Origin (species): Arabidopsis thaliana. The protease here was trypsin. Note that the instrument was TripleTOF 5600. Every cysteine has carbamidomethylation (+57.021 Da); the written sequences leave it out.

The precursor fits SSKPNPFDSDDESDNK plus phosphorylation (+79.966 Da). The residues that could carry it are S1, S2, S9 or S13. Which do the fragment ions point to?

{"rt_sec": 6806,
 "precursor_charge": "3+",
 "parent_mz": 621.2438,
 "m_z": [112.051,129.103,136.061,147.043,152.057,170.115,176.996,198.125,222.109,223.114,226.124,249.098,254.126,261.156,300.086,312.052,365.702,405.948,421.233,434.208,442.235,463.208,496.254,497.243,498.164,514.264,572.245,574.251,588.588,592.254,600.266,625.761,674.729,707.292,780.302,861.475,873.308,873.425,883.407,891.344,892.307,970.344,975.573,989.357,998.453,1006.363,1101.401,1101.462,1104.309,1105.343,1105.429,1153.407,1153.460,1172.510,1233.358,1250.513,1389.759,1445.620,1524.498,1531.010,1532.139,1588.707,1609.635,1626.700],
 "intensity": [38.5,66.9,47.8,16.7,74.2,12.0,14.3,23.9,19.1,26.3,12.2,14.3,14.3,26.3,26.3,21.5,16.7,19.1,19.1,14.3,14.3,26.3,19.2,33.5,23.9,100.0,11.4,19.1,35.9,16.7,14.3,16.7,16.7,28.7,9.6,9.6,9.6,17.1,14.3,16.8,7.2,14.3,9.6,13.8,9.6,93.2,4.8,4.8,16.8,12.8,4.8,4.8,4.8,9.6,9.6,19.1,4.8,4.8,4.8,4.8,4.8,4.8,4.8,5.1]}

Answer: S9 (SSKPNPFDS[Phospho]DDESDNK). The site that agrees with y4 at 463.208, y5 at 592.254 and y6 at 707.292 is S9 and not S13. S9, not S2, is consistent with b5 at 514.264, y11^2+ at 674.729 and b8 at 873.425. S9, not S1, is consistent with b5 at 514.264, y11^2+ at 674.729 and b8 at 873.425.

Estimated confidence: 99%
Fragment matches:
| m/z | ion |
|---|---|
| 514.264 | b5 |
| 1006.363 | y9-H3PO4 |
| 129.103 | y1-H2O |
| 588.588 | precursor-H3PO4^3+ |
| 497.243 | b5-NH3 |
| 707.292 | y6 |
| 261.156 | y2 |
| 463.208 | y4 |
| 496.254 | b5-H2O |
| 574.251 | y5-H2O |
| 873.425 | b8 |
| 891.344 | y8-H3PO4 |
| 592.254 | y5 |
| 674.729 | y11^2+ |
| 1153.407 | y10-H3PO4 |